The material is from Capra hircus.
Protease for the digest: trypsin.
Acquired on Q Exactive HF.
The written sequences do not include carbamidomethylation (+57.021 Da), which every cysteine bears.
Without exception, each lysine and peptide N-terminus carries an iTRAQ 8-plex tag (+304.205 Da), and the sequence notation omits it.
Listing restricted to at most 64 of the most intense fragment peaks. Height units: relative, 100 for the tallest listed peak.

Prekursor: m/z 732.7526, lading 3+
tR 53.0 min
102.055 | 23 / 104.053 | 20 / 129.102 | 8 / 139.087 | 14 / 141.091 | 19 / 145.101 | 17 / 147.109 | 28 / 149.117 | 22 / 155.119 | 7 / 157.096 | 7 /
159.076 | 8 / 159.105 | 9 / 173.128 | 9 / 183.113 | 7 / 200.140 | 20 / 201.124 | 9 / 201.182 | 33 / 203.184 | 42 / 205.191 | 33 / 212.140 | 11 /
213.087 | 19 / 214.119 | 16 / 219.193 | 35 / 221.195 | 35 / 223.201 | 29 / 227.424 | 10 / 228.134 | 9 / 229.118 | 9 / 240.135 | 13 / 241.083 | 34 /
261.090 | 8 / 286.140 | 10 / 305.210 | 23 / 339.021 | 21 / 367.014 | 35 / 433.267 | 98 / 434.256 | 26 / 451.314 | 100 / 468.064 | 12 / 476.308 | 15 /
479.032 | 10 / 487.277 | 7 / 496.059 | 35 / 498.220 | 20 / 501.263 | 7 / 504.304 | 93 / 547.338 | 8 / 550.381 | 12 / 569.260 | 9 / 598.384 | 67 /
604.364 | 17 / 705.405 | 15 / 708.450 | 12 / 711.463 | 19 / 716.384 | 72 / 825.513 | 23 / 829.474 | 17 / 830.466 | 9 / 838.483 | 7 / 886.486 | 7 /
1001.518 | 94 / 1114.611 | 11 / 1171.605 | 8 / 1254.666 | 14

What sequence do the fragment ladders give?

Precursor m/z = 732.7526, charge = 3+, neutral mass = 2195.236 Da.

y ions read from the C-terminal end; the starting point is water plus a proton (19.018):
y1 451.314: +432.296 = K(+304.21)
y2 598.384: +147.070 = F
y3 711.463: +113.079 = L/I
y4 825.513: +114.050 = N
Step from the final y ion to the whole peptide (MH+): 1370.73 = residues not identified by this step

b ions read from the N-terminal end; the starting point is a proton (1.007):
b1 433.267: +432.260 = Q with the terminal +304.21
b2 504.304: +71.037 = A
b4 716.384: +212.080 = a gap consistent with D + P
b5 829.474: +113.090 = L/I
b6 886.486: +57.012 = G
b7 1001.518: +115.032 = D
b8 1114.611: +113.093 = L/I

From b 1114.611, y 825.513 and the neutral mass: 257.13 = a gap consistent with A + W

Together the steps give QA<212.080>LGDL<257.13>NLFK, with each open stretch written as its mass. Read L as L or I.

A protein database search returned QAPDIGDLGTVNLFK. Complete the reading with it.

212.080 = PD (calculated 212.080)
257.13 = GTV (calculated 257.138)
Total: 2195.241 Da calculated, 2195.236 Da from the precursor.

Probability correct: 99%
Peak identities:
451.314	y1
433.267	b1
1001.518	b7
504.304	b2
716.384	b4
598.384	y2
825.513	y4
305.210	tag ion
498.220	internal-PDIGD
200.140	internal-NL-CO
213.087	internal-PD
711.463	y3
829.474	b5
214.119	internal-VN
476.308	a2
1254.666	b10-H2O
1114.611	b8
286.140	internal-DIG
228.134	internal-NL
229.118	internal-DI
1171.605	b9
159.076	internal-GT
886.486	b6
487.277	b2-NH3